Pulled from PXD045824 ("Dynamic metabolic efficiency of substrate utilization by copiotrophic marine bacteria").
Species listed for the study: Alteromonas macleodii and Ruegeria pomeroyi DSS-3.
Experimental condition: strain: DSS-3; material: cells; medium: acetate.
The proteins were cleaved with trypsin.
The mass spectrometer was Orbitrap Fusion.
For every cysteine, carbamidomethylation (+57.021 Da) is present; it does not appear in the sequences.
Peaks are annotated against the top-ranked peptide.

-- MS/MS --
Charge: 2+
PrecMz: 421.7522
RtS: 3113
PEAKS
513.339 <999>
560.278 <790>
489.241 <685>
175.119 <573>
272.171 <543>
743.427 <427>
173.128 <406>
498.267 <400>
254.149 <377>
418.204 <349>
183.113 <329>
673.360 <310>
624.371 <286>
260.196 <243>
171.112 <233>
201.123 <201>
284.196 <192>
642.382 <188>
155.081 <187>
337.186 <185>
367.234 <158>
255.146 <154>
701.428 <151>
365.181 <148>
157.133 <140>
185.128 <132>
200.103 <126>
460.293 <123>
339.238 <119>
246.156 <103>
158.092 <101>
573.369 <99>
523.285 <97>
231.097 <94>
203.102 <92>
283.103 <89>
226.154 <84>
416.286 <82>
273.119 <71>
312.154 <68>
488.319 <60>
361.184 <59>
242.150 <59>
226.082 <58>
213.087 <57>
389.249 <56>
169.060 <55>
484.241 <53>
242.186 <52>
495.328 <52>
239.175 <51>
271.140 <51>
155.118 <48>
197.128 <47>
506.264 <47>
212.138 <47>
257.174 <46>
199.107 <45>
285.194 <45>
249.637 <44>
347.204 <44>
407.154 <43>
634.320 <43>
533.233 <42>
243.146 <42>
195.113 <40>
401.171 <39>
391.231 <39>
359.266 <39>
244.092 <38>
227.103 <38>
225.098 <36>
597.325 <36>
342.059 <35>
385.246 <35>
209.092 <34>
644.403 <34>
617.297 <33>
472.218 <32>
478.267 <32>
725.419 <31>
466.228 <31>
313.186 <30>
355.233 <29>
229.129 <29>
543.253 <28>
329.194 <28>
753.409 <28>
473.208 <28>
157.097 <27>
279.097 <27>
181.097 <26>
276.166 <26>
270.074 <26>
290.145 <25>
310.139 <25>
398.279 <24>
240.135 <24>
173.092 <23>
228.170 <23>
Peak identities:
260.196  y2 +LK
359.266  y3 +V
416.286  y4 +G
513.339  y5 +P
257.174  y5++
642.382  y6 +E
743.427  y7 +T
201.123  b2 +VT
484.241  b5 +EPG
242.186  y2-H2O
398.279  y4-H2O
624.371  y6-H2O
725.419  y7-H2O
183.113  b2-H2O
312.154  b3-H2O
466.228  b5-H2O
173.128  a2
254.149  int PGV
367.234  int PGVL
Best candidate: VTEPGVLK (very high)
Molecular formula: C38H67N9O12 | Share of listed intensity explained: 32% | Protein: GAF domain-containing protein (SPO3405, Q5LN07) | Residues the ladder does not order: L7-K8